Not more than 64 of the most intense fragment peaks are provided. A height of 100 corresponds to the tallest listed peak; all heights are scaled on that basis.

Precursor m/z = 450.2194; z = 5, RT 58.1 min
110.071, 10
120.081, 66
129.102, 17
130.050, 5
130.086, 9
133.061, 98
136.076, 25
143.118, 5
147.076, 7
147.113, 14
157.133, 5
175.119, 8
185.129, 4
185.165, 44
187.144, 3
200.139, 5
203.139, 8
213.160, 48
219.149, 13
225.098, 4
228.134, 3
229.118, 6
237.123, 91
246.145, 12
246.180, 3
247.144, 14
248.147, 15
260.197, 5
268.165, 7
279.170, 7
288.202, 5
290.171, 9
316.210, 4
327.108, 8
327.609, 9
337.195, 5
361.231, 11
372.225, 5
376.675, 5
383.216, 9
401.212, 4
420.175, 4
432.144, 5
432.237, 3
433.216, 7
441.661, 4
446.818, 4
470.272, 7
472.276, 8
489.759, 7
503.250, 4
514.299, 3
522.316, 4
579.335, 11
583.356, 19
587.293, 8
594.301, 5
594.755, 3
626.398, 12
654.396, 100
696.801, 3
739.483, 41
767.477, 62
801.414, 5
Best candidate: SHHGEEERPEFVAYPH[Carbamidomethyl]LR
Certainty: 25%
Close rivals: none
Measured neutral mass: 2246.061 Da
Interpreted peaks:
- imm(H), 110.071
- imm(F), 120.081
- imm(Y), 136.076
- y1, 175.119
- b2, 225.098
- y2, 288.202
- y4^2, 290.171
- p-17^5, 446.818
- y4, 579.335
- b10^2, 594.755

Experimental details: Sample from Bos taurus. Conditions of this sample: material: rod outer segment membranes. The protease here was trypsin. The instrument in this experiment was Orbitrap Exploris 480; ions were fragmented by HCD.